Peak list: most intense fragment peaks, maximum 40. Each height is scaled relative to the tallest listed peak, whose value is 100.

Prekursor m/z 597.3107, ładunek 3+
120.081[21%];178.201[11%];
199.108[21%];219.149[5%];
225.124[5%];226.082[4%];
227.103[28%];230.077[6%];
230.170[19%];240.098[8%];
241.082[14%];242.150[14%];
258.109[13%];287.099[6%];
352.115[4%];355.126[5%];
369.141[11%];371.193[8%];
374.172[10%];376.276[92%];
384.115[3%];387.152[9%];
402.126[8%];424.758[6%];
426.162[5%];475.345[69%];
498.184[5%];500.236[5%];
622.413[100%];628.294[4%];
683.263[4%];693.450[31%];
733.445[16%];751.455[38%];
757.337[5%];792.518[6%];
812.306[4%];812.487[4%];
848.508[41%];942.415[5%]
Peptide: LQEEQENAPEFVK[TMT6plex], 99%
Mods: a TMT 6/10/11-plex tag on K13
Molecular formula: C76[13C]4H125N18[15N]O27
Mass error: +0.3 ppm
Matched intensity: 81%
Cleavages seen: 10 of 12
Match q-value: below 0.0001
From protein: Protein FAM107B (Fam107b, Q3TGF2)
Residues: 101-113
Observed mass: 1788.910 Da
Order taken from the database: L1-Q2, N7-A8
Annotated peaks:
376.276: y1
475.345: y2
622.413: y3
751.455: y4
848.508: y5
424.758: y5²⁺
242.150: b2
371.193: b3
500.236: b4
628.294: b5
757.337: b6
942.415: b8
733.445: y4-H2O
225.124: b2-NH3
199.108: PE-CO internal
227.103: PE internal
240.098: QE-H2O internal
258.109: QE internal
369.141: QEE-H2O internal
374.172: PEF internal
387.152: QEE internal
120.081: immonium F
230.170: cleaved tag

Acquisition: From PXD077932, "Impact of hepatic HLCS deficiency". Species sampled: Mus musculus. Experimental condition: run type: fraction series; material: liver; genotype: Hlcs floxed; time: 24 h fasted; tmt mix: eGFP-injected control and iCre-injected Hlcs liver knockout; fraction: 3. Proteolytic enzyme: trypsin. Acquisition details: instrument Orbitrap Fusion Lumos, fragmentation HCD.